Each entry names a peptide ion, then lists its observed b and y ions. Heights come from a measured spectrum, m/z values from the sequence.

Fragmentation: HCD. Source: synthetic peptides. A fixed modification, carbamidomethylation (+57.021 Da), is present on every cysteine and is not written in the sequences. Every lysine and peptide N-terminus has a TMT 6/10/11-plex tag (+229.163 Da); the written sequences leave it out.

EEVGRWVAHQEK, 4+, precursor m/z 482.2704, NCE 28
	317.192; 188 y3^2
	376.276; 500 y1
	385.722; 125 y4^2
	400.727; 62 b5^2
	431.902; 125 b9^3
	474.588; 500 b10^3
	480.275; 188 y10^3
	488.255; 188 b2
	505.318; 625 y2
	517.602; 188 b11^3
	543.301; 125 b7^2
	563.814; 62 y7^2
	578.819; 750 b8^2
	633.377; 438 y3
	647.349; 1000 b9^2

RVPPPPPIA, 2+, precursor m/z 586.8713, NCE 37
	300.192; 30 y3
	340.226; 310 b4^2
	386.271; 60 b1
	388.753; 1000 b5^2
	397.245; 130 y4
	437.279; 550 b6^2
	485.340; 30 b2
	485.805; 130 b7^2
	494.297; 50 y5
	542.347; 50 b8^2
	591.350; 20 y6
	679.445; 10 b4
	688.403; 10 y7
	776.498; 20 b5

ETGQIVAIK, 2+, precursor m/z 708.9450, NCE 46
	359.213; 480 b1
	376.276; 400 y1
	460.260; 190 b2
	489.360; 160 y2
	517.282; 330 b3
	560.397; 180 y3
	645.341; 1000 b4
	659.465; 90 y4
	758.425; 340 b5
	772.549; 20 y5
	857.493; 170 b6
	928.530; 60 b7

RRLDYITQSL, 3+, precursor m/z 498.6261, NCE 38
	132.102; 430 y1
	219.134; 290 y2
	271.690; 40 b2^2
	328.232; 30 b3^2
	385.745; 1000 b4^2
	467.277; 310 b5^2
	523.819; 250 b6^2
	574.343; 290 b7^2
	638.372; 340 b8^2
	681.888; 50 b9^2
	770.483; 20 b4

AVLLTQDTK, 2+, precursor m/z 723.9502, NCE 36
	301.207; 610 b1
	376.276; 210 y1
	400.276; 800 b2
	477.323; 1000 y2
	513.360; 800 b3
	592.350; 240 y3
	626.444; 530 b4
	720.409; 240 y4
	727.492; 190 b5
	821.457; 520 y5
	855.550; 80 b6
	934.541; 380 y6
	970.577; 430 b7
	1047.625; 340 y7
	1071.625; 60 b8
	1146.693; 180 y8